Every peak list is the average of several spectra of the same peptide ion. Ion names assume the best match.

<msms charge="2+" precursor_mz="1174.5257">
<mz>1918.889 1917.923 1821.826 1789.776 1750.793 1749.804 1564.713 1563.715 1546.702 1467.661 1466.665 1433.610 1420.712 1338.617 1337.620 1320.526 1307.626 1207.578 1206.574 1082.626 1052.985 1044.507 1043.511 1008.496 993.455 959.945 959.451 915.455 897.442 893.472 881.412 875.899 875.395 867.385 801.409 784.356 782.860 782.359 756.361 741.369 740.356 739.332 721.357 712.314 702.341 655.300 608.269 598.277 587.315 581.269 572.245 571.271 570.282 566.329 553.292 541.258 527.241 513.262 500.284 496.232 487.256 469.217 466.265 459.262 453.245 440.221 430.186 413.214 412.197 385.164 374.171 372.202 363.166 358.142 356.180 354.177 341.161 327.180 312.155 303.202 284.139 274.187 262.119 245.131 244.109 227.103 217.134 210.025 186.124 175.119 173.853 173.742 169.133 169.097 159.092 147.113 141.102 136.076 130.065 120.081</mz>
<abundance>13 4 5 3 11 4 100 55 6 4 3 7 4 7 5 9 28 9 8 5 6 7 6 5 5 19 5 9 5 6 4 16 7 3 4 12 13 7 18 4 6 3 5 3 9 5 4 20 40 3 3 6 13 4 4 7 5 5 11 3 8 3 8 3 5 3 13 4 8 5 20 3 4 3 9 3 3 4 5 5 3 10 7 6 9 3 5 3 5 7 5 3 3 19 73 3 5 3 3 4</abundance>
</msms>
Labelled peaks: 175.12 (y(1) +R) | 274.19 (y(2) +V) | 500.28 (y(4) +PE) | 587.32 (y(5) +S) | 702.34 (y(6) +D) | 801.41 (y(7) +V) | 915.46 (y(8) +N) | 1044.51 (y(9) +Q(+0.98)) | 1207.58 (y(10) +Y) | 1338.62 (y(11) +M) | 1467.66 (y(12) +E) | 1564.71 (y(13) +P) | 782.86 (y(13)++) | 1750.79 (y(14) +W) | 875.90 (y(14)++) | 1821.83 (y(15) +A) | 1918.89 (y(16) +P) | 959.95 (y(16)++) | 1052.99 (y(17)++ +W) | 244.11 (b(2) +WG) | 430.19 (b(3) +W) | 527.24 (b(4) +P) | 598.28 (b(5) +A) | 784.36 (b(6) +W) | 881.41 (b(7) +P) | 1433.61 (b(11)) | 570.28 (y(5)-NH3) | 897.44 (y(8)-H2O) | 1546.70 (y(13)-H2O) | 867.39 (y(14)-NH3++) | 756.36 (a(6)) | 141.10 (int PA-CO) | 169.10 (int PA) | 227.10 (int PE) | 284.14 (int WP) | 341.16 (int GWP) | 358.14 (int PEM) | 412.20 (int GWPA) | 541.26 (int WPAW) | 581.27 (int PAWPE) | 712.31 (int PAWPEM) | 136.08 (imm(Y)) | 159.09 (imm(W))
Shortlist:
1. WGWPAWPEMYQ(+0.98)NVDSPEVR: 85%
2. WGWPAWPEMYQN(+0.98)VDSPEVR: 10%
Modified residues: deamidation on Q11
Calculated monoisotopic mass: 2347.0368 Da
Matched intensity: 61%
Backbone bonds with an ion: 16 of 18
Protein's organism: Escherichia coli
Order taken from the database: W1-G2, P16-E17

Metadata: The specimen is from Escherichia coli. Method used for fragmentation: HCD.